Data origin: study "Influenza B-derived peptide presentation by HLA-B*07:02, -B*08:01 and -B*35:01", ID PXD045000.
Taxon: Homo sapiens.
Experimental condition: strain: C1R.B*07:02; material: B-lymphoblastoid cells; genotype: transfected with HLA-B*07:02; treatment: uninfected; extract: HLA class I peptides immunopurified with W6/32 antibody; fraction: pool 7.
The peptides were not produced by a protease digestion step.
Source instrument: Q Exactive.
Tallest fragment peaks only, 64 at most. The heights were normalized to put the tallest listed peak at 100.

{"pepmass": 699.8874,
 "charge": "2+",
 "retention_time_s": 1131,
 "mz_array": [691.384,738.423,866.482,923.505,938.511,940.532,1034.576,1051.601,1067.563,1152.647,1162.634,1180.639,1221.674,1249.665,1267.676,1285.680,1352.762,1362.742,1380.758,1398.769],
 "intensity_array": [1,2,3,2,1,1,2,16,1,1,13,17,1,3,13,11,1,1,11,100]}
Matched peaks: 1285.680 (y12), 738.423 (b7), 866.482 (b8), 923.505 (b9), 1051.601 (b10), 1180.639 (b11), 1267.676 (b12), 1034.576 (b10-NH3), 1162.634 (b11-H2O), 1249.665 (b12-H2O), 1152.647 (a11), 1398.769 (precursor)
Call: LPRKGGEQGKESL (very strong, 99%)
PTMs: none
Molecular formula: C59H103N19O20
Theoretical neutral mass: 1397.7627 Da
Precursor mass error: -1.7 ppm
Explained intensity: 90%
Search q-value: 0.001
Residues whose order the peaks leave open: P2-E7